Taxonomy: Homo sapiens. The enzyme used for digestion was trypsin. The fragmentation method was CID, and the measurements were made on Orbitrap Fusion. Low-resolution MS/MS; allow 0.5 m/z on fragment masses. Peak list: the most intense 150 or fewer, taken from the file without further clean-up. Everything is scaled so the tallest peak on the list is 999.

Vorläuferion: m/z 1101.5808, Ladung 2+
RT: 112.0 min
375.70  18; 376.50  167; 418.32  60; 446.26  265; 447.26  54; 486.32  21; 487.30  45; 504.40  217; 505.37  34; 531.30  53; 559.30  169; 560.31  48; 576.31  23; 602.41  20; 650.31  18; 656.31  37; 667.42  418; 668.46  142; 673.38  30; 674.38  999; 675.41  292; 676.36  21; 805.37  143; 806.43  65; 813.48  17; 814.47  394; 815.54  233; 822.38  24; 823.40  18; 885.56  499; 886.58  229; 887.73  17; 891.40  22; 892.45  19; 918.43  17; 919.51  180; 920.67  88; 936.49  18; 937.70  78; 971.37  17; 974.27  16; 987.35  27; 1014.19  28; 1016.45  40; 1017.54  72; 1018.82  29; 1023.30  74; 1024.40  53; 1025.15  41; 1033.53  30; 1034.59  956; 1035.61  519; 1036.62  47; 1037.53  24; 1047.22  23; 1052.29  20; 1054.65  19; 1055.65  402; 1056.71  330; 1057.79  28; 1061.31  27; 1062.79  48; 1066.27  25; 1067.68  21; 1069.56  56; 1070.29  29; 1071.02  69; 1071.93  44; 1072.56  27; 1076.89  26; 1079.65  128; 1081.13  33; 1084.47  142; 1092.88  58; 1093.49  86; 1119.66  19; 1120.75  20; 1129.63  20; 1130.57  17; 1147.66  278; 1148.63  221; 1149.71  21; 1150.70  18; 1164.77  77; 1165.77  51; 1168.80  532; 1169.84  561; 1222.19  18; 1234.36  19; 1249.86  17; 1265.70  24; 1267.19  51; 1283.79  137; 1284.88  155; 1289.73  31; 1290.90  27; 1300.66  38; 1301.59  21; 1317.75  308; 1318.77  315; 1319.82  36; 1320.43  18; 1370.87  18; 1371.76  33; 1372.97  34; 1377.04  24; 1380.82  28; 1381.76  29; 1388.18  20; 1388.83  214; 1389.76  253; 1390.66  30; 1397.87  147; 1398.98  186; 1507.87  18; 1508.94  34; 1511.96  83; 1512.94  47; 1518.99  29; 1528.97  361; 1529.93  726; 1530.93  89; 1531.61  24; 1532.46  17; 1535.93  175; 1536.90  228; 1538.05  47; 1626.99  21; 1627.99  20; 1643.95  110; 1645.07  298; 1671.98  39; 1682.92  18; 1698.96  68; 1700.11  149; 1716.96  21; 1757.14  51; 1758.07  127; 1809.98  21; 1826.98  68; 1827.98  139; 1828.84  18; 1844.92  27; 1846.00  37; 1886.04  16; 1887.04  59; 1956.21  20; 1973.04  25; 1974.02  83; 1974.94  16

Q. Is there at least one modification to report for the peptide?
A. Yes, the peptide has a TMT 6/10/11-plex tag on the N-terminus, acetylation on K9 and a TMT 6/10/11-plex tag on K14.

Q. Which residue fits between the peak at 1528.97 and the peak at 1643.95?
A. Gap: 114.98 | Match: aspartate (D) | Residue mass: 115.03

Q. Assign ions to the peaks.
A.
y1 +K[+229.1629]	376.50
y2 +Q	504.40
y3 +Y	667.42
y4 +F	814.47
y5 +A	885.56
y6 +K[+42.0106]	1055.65
y7 +I	1168.80
y8 +D	1283.79
y9 +N	1397.87
y10 +M	1528.97
y11 +D	1643.95
b2 +[+229.1629]-SE	446.26
b3 +I	559.30
b4 +D	674.38
b5 +M	805.37
b6 +N	919.51
b7 +D	1034.59
b8 +I	1147.66
b9 +K[+42.0106]	1317.75
b10 +A	1388.83
b11 +F	1535.93
b12 +Y	1698.96
b13 +Q	1826.98
y2-H2O	486.32
y2-NH3	487.30
y8-H2O	1265.70
y9-NH3	1380.82
b4-H2O	656.31
b7-H2O	1016.45
b7-NH3	1017.54
b8-H2O	1129.63
b9-NH3	1300.66
b10-NH3	1371.76
b13-NH3	1809.98
a2	418.32
a3	531.30
a9	1289.73
b2 isotope	447.26
y2 isotope	505.37
b3 isotope	560.31
y3 isotope	668.46
b4 isotope	675.41
b5 isotope	806.43
y4 isotope	815.54
y5 isotope	886.58
b6 isotope	920.67
b7 isotope	1035.61
y6 isotope	1056.71
b8 isotope	1148.63
b9-NH3 isotope	1301.59
b9 isotope	1318.77
y9-NH3 isotope	1381.76

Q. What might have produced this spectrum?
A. {"[+229.1629]-SEIDMNDIK[+42.0106]AFYQK[+229.1629]": "99%"}

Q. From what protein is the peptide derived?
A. Annexin A1 (ANXA1, P04083), residues 304 to 317.

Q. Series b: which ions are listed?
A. b2, b3, b4, b5, b6, b7, b8, b9, b10, b11, b12 and b13.

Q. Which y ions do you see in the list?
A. y1, y2, y3, y4, y5, y6, y7, y8, y9, y10 and y11.